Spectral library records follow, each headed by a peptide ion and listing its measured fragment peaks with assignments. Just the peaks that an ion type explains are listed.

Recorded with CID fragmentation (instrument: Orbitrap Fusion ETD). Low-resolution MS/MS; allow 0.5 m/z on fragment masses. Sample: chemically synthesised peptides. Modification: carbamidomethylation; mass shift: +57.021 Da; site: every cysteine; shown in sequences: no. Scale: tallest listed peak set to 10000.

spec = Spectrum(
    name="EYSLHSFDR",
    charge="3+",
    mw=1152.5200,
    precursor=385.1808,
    MZ=[175.14, 247.16, 275.14, 290.16, 331.35, 362.17, 387.90, 423.87, 431.45, 475.22],
    h=[660, 1672, 1926, 464, 3024, 740, 1301, 458, 10000, 393],
    assignment=["y1", "b4++", "b2-H2O", "y2", "y5++", "b3-H2O", "y6++", "b7-H2O++", "y7++", "b4-H2O"]
)
Est. probability: 0.99